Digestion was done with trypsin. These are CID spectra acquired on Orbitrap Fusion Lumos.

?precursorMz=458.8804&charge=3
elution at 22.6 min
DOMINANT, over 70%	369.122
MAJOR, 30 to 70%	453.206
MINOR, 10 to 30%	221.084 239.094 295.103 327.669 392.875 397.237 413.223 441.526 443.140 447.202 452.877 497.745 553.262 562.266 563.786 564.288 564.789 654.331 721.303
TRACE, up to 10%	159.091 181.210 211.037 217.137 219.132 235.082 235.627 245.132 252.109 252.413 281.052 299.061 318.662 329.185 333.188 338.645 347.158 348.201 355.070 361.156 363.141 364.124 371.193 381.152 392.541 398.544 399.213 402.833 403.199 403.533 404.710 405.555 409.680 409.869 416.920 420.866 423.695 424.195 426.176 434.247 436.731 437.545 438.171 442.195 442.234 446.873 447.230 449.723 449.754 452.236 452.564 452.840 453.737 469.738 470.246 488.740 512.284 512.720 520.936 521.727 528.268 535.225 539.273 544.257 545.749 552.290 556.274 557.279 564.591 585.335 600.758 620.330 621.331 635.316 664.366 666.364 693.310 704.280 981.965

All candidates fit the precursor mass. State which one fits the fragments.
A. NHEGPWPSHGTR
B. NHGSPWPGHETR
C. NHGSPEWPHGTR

Final answer: A, NHEGPWPSHGTR.

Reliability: 0.99
Ions assigned: 159.091 is W immonium; 235.082 is b2-NH3; 235.627 is y4++; 252.109 is b2; 318.662 is y6-H2O++; 327.669 is y6++; 333.188 is y3; 361.156 is b6++; 363.141 is b3-H2O; 364.124 is b3-NH3; 381.152 is b3; 409.680 is b7++; 420.866 is y11+++; 438.171 is b4; 452.236 is y4-H2O; 452.877 is precursor-H2O+++; 470.246 is y4; 488.740 is y9-H2O++; 497.745 is y9++; 512.720 is b9-H2O++; 521.727 is b9++; 535.225 is b5; 539.273 is y5-H2O; 553.262 is y10-H2O++; 557.279 is y5; 562.266 is y10++; 600.758 is b11++; 654.331 is y6; 693.310 is a6; 704.280 is b6-NH3; 721.303 is b6